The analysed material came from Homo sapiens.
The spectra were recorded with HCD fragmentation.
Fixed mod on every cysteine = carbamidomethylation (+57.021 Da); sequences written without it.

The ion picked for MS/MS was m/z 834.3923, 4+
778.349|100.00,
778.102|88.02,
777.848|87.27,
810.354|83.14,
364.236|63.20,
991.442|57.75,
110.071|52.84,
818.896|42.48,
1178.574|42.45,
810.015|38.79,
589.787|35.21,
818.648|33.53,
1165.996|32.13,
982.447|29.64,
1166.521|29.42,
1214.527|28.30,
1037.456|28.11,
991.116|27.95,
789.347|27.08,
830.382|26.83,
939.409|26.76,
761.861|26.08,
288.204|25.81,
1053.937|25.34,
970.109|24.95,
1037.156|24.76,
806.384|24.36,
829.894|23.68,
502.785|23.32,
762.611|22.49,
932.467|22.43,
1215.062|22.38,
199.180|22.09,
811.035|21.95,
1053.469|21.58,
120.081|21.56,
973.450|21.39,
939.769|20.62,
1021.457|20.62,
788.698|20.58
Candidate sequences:
#1 LLHGVGDKSPPQCSAEGEFMPVQCKFVN[+0.9840]TT [0.25]
#2 LLHGVGDKSPPQCSAEGEFMPVQ[+0.9840]CKFVNTT [0.20]
#3 LLHGVGDKSPPQCSAEGEFMPVQCKFVNTT picked at isotope +1 [0.05]
#4 LLHGVGDKSPPQ[+0.9840]CSAEGEFMPVQCKFVNTT [0.05]
Labelled peaks for the leading candidate: b3 (364.236); y27 3+ 13C (991.442); imm. H (110.071); y20 2+ (1165.996); y21 2+ (1214.527); y27 3+ (991.116); b16-NH3 2+ (830.382); y14 2+ (829.894); b10 2+ (502.785); a2 (199.180); y18 2+ (1053.469); imm. F (120.081); y17 2+ (973.450)